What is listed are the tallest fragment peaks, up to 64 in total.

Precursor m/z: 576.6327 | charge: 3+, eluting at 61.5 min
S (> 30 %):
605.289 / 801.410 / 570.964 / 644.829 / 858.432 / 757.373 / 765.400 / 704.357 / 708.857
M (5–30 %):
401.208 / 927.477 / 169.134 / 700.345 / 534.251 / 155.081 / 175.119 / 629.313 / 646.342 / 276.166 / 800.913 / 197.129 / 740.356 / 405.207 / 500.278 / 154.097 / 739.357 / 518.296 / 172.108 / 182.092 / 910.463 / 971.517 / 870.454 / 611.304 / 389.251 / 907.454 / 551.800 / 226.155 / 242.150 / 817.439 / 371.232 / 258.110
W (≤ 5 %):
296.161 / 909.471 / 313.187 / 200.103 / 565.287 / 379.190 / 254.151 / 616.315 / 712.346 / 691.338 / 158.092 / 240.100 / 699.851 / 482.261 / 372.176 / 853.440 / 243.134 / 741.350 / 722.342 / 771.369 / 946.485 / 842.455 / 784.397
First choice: KELEEQLGPVAEETR - 99%
Chemical formula: C73H122N20O28
Calculated mass: 1726.8737 Da
Matched intensity: 60%
Cleavages seen: 11 of 14
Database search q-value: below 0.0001
Protein match: Apolipoprotein E (Apoe, P08226)
Taxon: Mus musculus
Observed mass: 1726.876 Da
Marked peaks: 155.081 -> internal GP, 158.092 -> y1-NH3+, 169.134 -> internal PV-CO, 175.119 -> y1+, 197.129 -> internal PV, 240.100 -> internal EQ-H2O, 242.150 -> internal QL, 243.134 -> internal EL, 254.151 -> internal GPV, 258.110 -> internal EQ, 276.166 -> y2+, 371.232 -> b3+, 372.176 -> internal ELE, 379.190 -> b6++, 401.208 -> y7++, 405.207 -> y3+, 482.261 -> b4-H2O+, 534.251 -> y4+, 605.289 -> y5+, 611.304 -> b5-H2O+, 629.313 -> b5+, 704.357 -> y6+, 739.357 -> b6-H2O+, 757.373 -> b6+, 801.410 -> y7+, 842.455 -> a7+, 858.432 -> y8+, 870.454 -> b7+, 909.471 -> b8-H2O+, 927.477 -> b8+, 971.517 -> y9+

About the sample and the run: Sample species: Mus musculus. Digestion protease: trypsin. Precursors were fragmented using HCD; instrument: Orbitrap Exploris 480.